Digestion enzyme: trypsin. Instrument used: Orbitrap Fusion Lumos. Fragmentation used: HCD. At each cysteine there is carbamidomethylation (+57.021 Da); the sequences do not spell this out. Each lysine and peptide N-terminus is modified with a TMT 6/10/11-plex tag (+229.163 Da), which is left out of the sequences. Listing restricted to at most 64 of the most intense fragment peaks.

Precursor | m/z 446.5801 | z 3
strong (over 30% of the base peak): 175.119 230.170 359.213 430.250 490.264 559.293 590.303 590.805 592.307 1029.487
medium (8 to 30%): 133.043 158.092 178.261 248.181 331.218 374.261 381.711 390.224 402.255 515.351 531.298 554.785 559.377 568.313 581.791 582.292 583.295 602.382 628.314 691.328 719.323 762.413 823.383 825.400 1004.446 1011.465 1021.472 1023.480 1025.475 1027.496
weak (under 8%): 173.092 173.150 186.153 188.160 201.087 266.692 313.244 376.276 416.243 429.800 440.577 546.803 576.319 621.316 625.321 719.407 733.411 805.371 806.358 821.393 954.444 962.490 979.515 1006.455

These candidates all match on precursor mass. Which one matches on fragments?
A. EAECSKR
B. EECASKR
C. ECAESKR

It's A: EAECSKR. Tally of matched b and y ions: 10 for A, 7 for B and 7 for C.

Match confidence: 0.99
Peak assignments: 175.119: y1, 266.692: y2++, 390.224: y4++, 979.515: y6, 490.264: y6++, 359.213: b1, 430.250: b2, 559.293: b3, 719.323: b4, 806.358: b5, 158.092: y1-NH3, 515.351: y2-NH3, 602.382: y3-NH3, 762.413: y4-NH3, 381.711: y4-NH3++, 962.490: y6-NH3, 331.218: a1, 402.255: a2, 531.298: a3, 691.328: a4, 440.577: prec-H2O+++, 133.043: imm C(cam), 230.170: tag ion